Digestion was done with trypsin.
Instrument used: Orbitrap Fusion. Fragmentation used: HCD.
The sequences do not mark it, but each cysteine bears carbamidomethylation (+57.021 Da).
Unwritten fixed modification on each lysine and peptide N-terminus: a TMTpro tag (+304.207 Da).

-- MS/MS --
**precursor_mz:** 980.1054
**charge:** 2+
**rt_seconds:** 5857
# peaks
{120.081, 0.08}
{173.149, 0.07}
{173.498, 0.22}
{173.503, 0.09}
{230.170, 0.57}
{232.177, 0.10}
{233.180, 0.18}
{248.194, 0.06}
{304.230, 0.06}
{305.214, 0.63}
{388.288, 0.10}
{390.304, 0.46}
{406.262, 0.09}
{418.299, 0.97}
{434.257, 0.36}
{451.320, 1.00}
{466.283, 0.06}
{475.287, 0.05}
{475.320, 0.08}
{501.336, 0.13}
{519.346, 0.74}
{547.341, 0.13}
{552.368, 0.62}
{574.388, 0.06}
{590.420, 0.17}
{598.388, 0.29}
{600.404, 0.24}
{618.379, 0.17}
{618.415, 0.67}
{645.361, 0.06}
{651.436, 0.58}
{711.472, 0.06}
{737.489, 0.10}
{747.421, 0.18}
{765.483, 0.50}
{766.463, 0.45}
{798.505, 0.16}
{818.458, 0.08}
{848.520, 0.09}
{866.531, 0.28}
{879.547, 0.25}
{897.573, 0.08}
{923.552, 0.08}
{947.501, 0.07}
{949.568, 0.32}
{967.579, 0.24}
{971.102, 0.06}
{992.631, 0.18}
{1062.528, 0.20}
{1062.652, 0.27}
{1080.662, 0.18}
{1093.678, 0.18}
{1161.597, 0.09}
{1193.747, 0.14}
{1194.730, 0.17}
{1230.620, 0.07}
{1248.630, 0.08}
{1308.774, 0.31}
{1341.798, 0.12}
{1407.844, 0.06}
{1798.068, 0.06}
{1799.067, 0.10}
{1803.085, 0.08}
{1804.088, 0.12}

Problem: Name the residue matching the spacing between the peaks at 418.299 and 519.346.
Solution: With a residue mass of 101.048, threonine (T) matches the gap of 101.047.

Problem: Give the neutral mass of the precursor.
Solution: Evaluating 2 × (m/z − 1.00728) gives 1958.196 Da.

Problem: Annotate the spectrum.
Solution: {"451.320": "y1 +K", "552.368": "y2 +T", "651.436": "y3 +V", "766.463": "y4 +D", "879.547": "y5 +I", "992.631": "y6 +L", "1093.678": "y7 +T", "547.341": "y7++", "1194.730": "y8 +T", "1341.798": "y9 +F", "418.299": "b1 +L", "519.346": "b2 +T", "618.415": "b3 +V", "765.483": "b4 +F", "866.531": "b5 +T", "967.579": "b6 +T", "1080.662": "b7 +L", "1193.747": "b8 +I", "1308.774": "b9 +D", "1407.844": "b10 +V", "501.336": "b2-H2O", "600.404": "b3-H2O", "848.520": "b5-H2O", "949.568": "b6-H2O", "1062.652": "b7-H2O", "390.304": "a1", "590.420": "a3", "737.489": "a4", "971.102": "parent-H2O++", "120.081": "immonium F", "305.214": "cleaved tag"}

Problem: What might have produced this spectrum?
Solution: LTVFTTLIDVTK [99%]
Probably co-isolated: ELAEAEDVSIFK [z=2] - y2 598.388, b3 618.379, y3 711.472, b4 747.421, y4 798.505, b5 818.458, y5 897.573, b6 947.501, b7 1062.528, b8 1161.597, b9 1248.630